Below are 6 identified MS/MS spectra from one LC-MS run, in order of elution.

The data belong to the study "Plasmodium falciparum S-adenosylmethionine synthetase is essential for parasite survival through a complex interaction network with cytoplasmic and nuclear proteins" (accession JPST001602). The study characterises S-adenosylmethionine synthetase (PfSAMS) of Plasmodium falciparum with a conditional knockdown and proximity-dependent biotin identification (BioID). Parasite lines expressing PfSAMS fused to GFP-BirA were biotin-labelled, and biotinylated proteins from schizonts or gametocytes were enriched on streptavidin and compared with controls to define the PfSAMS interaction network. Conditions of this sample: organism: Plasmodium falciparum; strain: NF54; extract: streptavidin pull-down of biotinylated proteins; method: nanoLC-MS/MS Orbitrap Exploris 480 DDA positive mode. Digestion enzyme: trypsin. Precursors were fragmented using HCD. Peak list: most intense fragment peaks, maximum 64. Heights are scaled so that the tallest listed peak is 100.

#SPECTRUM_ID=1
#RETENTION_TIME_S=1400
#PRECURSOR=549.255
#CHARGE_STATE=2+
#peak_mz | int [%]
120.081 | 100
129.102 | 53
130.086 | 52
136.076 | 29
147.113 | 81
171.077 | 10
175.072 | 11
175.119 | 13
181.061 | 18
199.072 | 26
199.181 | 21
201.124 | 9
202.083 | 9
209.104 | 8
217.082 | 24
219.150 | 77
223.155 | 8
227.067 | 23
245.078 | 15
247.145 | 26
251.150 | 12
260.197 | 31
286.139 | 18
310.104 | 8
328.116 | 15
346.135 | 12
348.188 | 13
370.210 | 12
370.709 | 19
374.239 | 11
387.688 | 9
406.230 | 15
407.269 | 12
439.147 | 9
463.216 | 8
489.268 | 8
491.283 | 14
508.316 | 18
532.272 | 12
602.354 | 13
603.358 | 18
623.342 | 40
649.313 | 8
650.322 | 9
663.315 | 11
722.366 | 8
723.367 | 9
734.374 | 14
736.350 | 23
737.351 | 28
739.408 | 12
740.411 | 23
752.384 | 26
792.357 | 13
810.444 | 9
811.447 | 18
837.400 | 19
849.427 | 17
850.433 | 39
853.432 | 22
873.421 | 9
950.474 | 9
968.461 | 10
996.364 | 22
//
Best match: EDTEDTFLK
Probability: 99%
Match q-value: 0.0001
Residues whose order the peaks leave open: none
Matched peaks: 147.113 -> y1+, 260.197 -> y2+, 407.269 -> y3+, 508.316 -> y4+, 623.342 -> y5+, 752.384 -> y6+, 853.432 -> y7+, 968.461 -> y8+, 245.078 -> b2+, 129.102 -> y1-H2O+, 130.086 -> y1-NH3+, 491.283 -> y4-NH3+, 734.374 -> y6-H2O+, 227.067 -> b2-H2O+, 328.116 -> b3-H2O+, 217.082 -> a2+, 120.081 -> immonium F
Likely interfering peptide: FVISSVDNSK, charge 2, m/z 548.29; its peaks: 247.145 -> b2+, 348.188 -> y3+, 463.216 -> y4+, 649.313 -> y6+, 736.350 -> y7+

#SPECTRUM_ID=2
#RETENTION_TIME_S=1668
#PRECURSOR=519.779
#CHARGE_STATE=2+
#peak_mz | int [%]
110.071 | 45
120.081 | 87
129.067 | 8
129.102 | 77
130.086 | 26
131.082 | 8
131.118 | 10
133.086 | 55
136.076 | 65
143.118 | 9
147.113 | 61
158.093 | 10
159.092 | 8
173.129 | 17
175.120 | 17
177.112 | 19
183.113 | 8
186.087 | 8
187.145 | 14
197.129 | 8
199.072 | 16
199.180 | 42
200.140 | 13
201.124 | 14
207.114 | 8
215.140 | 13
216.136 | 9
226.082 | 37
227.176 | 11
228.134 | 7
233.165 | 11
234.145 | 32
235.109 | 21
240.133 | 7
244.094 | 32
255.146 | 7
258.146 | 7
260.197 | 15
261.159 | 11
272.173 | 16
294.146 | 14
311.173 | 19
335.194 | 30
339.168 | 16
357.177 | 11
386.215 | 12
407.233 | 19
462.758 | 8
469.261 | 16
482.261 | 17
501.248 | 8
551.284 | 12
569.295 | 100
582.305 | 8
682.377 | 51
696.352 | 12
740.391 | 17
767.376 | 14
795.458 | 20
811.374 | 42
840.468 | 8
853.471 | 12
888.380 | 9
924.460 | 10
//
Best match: ENLISFTSK
Probability: 99%
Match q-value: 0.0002
Residues whose order the peaks leave open: E1-N2
Matched peaks: 147.113 -> y1+, 234.145 -> y2+, 335.194 -> y3+, 482.261 -> y4+, 569.295 -> y5+, 682.377 -> y6+, 795.458 -> y7+, 244.094 -> b2+, 357.177 -> b3+, 129.102 -> y1-H2O+, 130.086 -> y1-NH3+, 216.136 -> y2-H2O+, 551.284 -> y5-H2O+, 226.082 -> b2-H2O+, 339.168 -> b3-H2O+, 120.081 -> immonium F

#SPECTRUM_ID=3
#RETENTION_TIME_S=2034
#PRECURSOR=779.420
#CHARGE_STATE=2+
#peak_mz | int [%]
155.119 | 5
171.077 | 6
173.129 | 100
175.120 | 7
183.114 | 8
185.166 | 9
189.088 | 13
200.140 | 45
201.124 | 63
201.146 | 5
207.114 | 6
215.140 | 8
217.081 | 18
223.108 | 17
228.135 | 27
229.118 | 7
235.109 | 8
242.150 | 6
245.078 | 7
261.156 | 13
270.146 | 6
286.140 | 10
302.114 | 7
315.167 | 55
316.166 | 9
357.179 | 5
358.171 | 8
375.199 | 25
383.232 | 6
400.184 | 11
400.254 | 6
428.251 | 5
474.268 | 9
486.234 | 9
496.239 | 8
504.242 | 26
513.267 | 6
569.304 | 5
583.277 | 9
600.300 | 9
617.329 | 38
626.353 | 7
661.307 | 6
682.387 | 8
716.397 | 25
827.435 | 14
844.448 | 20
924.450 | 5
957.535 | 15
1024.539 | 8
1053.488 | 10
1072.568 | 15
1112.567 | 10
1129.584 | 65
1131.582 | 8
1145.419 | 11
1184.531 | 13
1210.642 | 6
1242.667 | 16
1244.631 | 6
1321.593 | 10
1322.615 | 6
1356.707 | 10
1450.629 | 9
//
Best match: SLNLGDIQVLENNK as its M+1 isotope
Probability: 90%
Residues whose order the peaks leave open: S1-L2, N13-K14
Matched peaks: 261.156 -> y2+, 375.199 -> y3+, 504.242 -> y4+, 617.329 -> y5+, 716.397 -> y6+, 844.448 -> y7+, 957.535 -> y8+, 1072.568 -> y9+, 1129.584 -> y10+, 1242.667 -> y11+, 1356.707 -> y12+, 201.124 -> b2+, 315.167 -> b3+, 428.251 -> b4+, 600.300 -> b6+, 358.171 -> y3-NH3+, 486.234 -> y4-H2O+, 827.435 -> y7-NH3+, 1112.567 -> y10-NH3+, 183.114 -> b2-H2O+, 583.277 -> b6-NH3+, 173.129 -> a2+, 400.254 -> a4+, 200.140 -> internal LN-CO, 228.135 -> internal LN, 229.118 -> internal DI, 242.150 -> internal IQ, 286.140 -> internal LGD, 357.179 -> internal DIQ, 400.184 -> internal NLGD

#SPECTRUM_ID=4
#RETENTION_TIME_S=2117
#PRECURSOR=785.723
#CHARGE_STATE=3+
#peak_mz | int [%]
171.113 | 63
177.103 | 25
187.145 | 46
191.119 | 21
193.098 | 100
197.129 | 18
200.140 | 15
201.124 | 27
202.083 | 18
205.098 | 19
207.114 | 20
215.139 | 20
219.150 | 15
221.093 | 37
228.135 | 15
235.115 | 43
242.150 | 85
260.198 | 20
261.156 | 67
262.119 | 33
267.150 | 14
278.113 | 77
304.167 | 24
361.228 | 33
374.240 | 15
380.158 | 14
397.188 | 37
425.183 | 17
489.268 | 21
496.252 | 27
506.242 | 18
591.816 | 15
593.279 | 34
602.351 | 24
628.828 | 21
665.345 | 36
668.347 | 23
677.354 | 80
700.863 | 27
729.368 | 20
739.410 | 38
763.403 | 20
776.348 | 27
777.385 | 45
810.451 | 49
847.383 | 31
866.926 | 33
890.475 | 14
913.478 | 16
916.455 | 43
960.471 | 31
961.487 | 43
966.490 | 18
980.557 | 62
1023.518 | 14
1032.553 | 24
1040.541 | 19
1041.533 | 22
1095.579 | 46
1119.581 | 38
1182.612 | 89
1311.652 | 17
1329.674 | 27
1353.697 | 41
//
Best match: GYGFVVYTDPHSAALAISNMNK
Probability: 99%
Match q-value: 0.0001
Residues whose order the peaks leave open: G1-Y2, Y7-D9, A16-I17, N19-M20, N21-K22
Matched peaks: 261.156 -> y2+, 506.242 -> y4+, 593.279 -> y5+, 777.385 -> y7+, 890.475 -> y8+, 1032.553 -> y10+, 1119.581 -> y11+, 628.828 -> y12++, 1353.697 -> y13+, 677.354 -> y13++, 866.926 -> y16++, 916.455 -> y17++, 221.093 -> b2+, 278.113 -> b3+, 425.183 -> b4+, 668.347 -> y13-H2O++, 193.098 -> a2+, 397.188 -> a4+, 304.167 -> internal GFV

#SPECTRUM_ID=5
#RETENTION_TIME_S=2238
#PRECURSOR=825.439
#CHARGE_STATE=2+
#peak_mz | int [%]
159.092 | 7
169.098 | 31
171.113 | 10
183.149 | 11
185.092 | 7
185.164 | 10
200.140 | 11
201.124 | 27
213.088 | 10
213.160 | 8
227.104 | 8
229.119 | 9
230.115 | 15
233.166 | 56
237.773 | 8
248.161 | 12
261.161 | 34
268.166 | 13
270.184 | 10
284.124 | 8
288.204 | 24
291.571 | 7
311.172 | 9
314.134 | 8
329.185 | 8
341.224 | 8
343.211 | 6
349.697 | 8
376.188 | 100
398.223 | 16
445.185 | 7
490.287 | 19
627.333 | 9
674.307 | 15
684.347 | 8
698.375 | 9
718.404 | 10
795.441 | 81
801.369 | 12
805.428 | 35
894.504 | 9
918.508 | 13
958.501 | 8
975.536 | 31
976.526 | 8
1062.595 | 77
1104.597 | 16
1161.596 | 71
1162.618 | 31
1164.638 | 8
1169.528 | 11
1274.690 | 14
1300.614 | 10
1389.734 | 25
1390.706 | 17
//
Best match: LFDIGEGISEVEITK
Probability: 99%
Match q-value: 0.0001
Residues whose order the peaks leave open: L1-F2, E10-V11, E12-I13, T14-K15
Matched peaks: 248.161 -> y2+, 490.287 -> y4+, 718.404 -> y6+, 805.428 -> y7+, 918.508 -> y8+, 975.536 -> y9+, 1104.597 -> y10+, 1161.596 -> y11+, 1274.690 -> y12+, 1389.734 -> y13+, 261.161 -> b2+, 376.188 -> b3+, 958.501 -> y9-NH3+, 233.166 -> a2+, 171.113 -> internal IG, 201.124 -> internal IS, 229.119 -> internal DI

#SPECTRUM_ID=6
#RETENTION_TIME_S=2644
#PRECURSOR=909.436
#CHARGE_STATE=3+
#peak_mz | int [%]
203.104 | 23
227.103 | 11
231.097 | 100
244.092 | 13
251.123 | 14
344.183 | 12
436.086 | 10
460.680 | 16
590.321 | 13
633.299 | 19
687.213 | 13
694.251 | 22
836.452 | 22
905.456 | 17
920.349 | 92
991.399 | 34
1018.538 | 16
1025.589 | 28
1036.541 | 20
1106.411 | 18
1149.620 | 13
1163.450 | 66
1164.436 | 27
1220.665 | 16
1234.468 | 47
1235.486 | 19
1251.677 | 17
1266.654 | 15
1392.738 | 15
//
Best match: TEIPNFNHLLSIIAGDAPEDDDDSK
Probability: 90%
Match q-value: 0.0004
Residues whose order the peaks leave open: T1-E2, P4-L10, P18-E19, D20-K25
Matched peaks: 694.251 -> y6+, 920.349 -> y8+, 460.680 -> y8++, 991.399 -> y9+, 1106.411 -> y10+, 1163.450 -> y11+, 1234.468 -> y12+, 231.097 -> b2+, 344.183 -> b3+, 590.321 -> b10++, 1266.654 -> b11+, 203.104 -> a2+, 227.103 -> internal PE, 244.092 -> internal AGD, 687.213 -> internal PEDDDD